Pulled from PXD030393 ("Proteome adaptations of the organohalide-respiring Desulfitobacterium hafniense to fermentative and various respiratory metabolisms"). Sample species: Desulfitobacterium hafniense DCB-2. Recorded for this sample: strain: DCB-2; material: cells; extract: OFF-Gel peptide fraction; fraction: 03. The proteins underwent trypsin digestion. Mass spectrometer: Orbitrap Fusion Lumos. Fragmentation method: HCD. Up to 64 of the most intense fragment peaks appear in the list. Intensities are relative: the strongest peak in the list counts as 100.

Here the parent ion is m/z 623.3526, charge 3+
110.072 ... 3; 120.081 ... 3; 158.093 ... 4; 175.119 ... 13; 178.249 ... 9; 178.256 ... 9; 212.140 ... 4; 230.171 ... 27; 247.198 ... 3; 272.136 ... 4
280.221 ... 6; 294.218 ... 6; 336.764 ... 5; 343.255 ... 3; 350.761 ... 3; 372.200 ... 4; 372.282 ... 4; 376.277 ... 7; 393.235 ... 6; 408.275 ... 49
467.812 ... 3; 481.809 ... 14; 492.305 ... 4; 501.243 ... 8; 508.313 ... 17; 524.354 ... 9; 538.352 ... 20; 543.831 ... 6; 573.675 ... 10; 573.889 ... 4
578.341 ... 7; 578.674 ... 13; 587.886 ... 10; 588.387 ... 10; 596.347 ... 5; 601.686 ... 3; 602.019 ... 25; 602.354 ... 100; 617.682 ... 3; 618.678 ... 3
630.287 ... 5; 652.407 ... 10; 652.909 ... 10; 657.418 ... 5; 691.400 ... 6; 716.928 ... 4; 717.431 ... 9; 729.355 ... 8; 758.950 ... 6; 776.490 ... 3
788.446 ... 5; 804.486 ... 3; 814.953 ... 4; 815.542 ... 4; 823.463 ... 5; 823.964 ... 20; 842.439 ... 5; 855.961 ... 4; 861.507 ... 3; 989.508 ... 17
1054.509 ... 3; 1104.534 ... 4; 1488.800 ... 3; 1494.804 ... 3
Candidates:
1) [TMT6plex]-K[TMT6plex]LDFLVQ[Deamidated]EM[Oxidation]NR (firm, 98%)
PTMs: a TMT 6/10/11-plex tag on the N-terminus, a TMT 6/10/11-plex tag on K1, deamidation on Q7 and oxidation on M9; Calculated mass: 1867.0279 Da; Share of listed intensity explained: 45%; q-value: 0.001; Protein match: YicC family protein (Dhaf_3896, B8FSC4); Precursor neutral mass: 1867.036 Da; Stretches of unproven order: M9-N10
Peak annotations:
  408.275 b3^2
  230.171 cleaved tag
  602.019 p-CH4SO^3
  538.352 b5^2
  989.508 y8-CH4SO
  481.809 b4^2
  175.119 y1
  652.909 b7^2 isotope
  588.387 b6^2 isotope
  587.886 b6^2
  652.407 b7^2
  729.355 y6-CH4SO
  501.243 y4-CH4SO
  294.218 b1^2
  842.439 y7-CH4SO
  630.287 y5-CH4SO
  815.542 b3
  372.200 y3-CH4SO
  158.093 y1-NH3
  716.928 b8^2
  272.136 y2-NH3
  1104.534 y9-CH4SO
  617.682 p-NH3^3
  120.081 F immonium
  350.761 b2^2